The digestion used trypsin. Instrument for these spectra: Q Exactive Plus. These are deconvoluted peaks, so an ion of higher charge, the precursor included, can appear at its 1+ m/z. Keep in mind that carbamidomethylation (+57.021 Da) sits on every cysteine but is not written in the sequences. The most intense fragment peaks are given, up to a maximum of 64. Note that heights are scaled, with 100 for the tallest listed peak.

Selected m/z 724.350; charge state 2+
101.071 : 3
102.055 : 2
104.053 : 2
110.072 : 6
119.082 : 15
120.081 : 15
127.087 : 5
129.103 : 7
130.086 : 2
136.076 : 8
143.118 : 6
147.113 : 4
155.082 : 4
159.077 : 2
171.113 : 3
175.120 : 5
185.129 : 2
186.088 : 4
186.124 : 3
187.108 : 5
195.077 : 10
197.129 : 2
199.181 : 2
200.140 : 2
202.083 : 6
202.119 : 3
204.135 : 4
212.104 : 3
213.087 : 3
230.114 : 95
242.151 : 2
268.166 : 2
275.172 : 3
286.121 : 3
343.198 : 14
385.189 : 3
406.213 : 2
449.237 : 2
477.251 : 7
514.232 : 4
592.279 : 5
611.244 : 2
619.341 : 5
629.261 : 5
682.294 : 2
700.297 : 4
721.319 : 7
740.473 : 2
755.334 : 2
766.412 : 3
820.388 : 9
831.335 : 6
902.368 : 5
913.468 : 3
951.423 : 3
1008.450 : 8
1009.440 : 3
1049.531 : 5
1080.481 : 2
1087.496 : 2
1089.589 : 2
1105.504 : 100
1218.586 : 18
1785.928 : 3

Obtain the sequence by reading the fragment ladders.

Precursor neutral mass is 1446.685 Da (m/z 724.350, charge state 2+).

Reading the y ions from the C-terminus, with water plus a proton (19.018) as the start:
y1 147.113: +128.095 = K
y2 204.135: +57.022 = G
y3 275.172: +71.037 = A
y4 406.213: +131.041 = M
y5 477.251: +71.038 = A
y6 592.279: +115.028 = D
y7 721.319: +129.040 = E
y8 820.388: +99.069 = V
y9 951.423: +131.035 = M
y10 1008.450: +57.027 = G
y11 1105.504: +97.054 = P
y12 1218.586: +113.082 = L/I
Spacing between the final y ion and MH+: 229.11 = maybe Q + T; order not shown

From a start of one proton (1.007), the b ions read from the N-terminal end:
b2 230.114: +229.107 = maybe Q + T; order not shown
b3 343.198: +113.084 = L/I

That gives {229.107}LPGMVEDAMAGK; these steps do not settle the rest. L is written for L/I.

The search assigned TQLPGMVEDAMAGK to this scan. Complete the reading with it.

TQ weighs 229.106, for the gap of 229.107.
Total: 1446.685 Da calculated, 1446.685 Da from the precursor.

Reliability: 99%
Annotation: imm Q = 101.071, imm E = 102.055, imm M = 104.053, int. PG-CO = 127.087, y1-H2O = 129.103, y1-NH3 = 130.086, y1 = 147.113, int. PG = 155.082, y2-H2O = 186.124, y2-NH3 = 187.108, a2 = 202.119, y2 = 204.135, b2-H2O = 212.104, b2-NH3 = 213.087, b2 = 230.114, int. QL = 242.151, int. LPG = 268.166, y3 = 275.172, int. PGM = 286.121, b3 = 343.198, int. PGMV = 385.189, y4 = 406.213, y5 = 477.251, int. PGMVE = 514.232, y6 = 592.279, int. PGMVED = 629.261, y7 = 721.319, y8 = 820.388, y9 = 951.423, y10 = 1008.450, y11-H2O = 1087.496, y11 = 1105.504, y12 = 1218.586